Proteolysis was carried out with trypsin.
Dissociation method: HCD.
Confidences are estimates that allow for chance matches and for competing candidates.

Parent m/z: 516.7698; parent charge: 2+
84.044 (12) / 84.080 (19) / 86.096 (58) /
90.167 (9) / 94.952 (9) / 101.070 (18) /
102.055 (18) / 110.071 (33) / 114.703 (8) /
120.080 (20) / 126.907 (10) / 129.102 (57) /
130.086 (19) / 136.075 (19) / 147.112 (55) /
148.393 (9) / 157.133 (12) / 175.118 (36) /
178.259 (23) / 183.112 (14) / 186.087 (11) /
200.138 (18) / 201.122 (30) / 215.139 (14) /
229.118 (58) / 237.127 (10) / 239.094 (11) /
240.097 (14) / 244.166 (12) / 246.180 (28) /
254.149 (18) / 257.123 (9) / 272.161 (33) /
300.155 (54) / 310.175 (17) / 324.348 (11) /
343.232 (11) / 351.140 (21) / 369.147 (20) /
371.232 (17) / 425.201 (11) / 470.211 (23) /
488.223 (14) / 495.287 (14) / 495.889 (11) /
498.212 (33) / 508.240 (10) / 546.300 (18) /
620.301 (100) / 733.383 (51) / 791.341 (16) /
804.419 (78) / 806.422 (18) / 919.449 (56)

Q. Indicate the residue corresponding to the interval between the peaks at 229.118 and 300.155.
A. The difference is 71.037, which corresponds to alanine (A), residue mass 71.037.

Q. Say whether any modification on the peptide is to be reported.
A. No, there is none to report.

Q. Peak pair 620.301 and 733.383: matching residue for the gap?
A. That is a gap of 113.082, so it matches leucine or isoleucine (L/I) (residue mass 113.084).

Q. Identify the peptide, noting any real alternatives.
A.
1) IDALSETQR (firm, 99%)

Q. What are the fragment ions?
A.
84.044,imm. E-H2O
86.096,imm. L/I
101.070,imm. Q
102.055,imm. E
175.118,y1+
201.122,a2+
229.118,b2+
272.161,a3+
300.155,b3+
620.301,y5+
733.383,y6+
804.419,y7+
919.449,y8+